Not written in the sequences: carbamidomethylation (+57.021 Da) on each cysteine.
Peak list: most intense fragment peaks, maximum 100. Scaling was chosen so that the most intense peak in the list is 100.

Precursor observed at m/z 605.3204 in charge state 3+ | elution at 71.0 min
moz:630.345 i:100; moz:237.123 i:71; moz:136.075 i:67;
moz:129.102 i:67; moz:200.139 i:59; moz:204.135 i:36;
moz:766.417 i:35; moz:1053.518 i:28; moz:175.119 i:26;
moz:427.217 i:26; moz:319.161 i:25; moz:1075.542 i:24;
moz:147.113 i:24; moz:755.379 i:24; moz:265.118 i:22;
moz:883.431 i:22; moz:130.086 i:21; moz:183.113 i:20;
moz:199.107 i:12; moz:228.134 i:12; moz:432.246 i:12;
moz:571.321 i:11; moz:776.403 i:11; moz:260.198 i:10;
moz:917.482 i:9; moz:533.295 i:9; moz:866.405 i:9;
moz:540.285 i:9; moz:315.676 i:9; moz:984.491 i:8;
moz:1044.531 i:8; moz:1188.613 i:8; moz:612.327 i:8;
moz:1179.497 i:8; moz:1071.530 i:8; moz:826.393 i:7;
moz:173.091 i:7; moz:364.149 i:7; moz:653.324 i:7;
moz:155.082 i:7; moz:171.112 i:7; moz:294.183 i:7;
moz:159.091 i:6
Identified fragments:
| m/z | ion |
|---|---|
| 147.113 | y1 +K |
| 204.135 | y2 +G |
| 319.161 | y3 +D |
| 432.246 | y4 +I |
| 533.295 | y5 +T |
| 630.345 | y6 +P |
| 315.676 | y6²⁺ |
| 917.482 | y9 +SSL |
| 228.134 | b2 +NI |
| 766.417 | b7 |
| 984.491 | b9 +MS |
| 1071.530 | b10 +S |
| 129.102 | y1-H2O |
| 130.086 | y1-NH3 |
| 612.327 | y6-H2O |
| 1053.518 | b10-H2O |
| 200.139 | a2 |
| 155.082 | int PG |
| 171.112 | int GL |
| 199.107 | int PT |
| 427.217 | int PTID |
Candidate: NIDRPGLMSSLPTIDGK
Reliability: very high
Formula: C77H132N22O26S | Theoretical neutral mass: 1812.9404 Da | Mass error: -0.6 ppm | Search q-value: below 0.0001 | From protein: Phosphate acyltransferase (plsX, Q8DWL9) | Order not fixed by the main ion series: N1-I2, D3-L7

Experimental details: The biological source of the sample is Streptococcus mutans serotype C. The sample: material: cytoplasmic membrane; medium: Terleckyj defined medium; genotype: srtA deletion. Digestion enzyme: trypsin. Run on Q Exactive HF.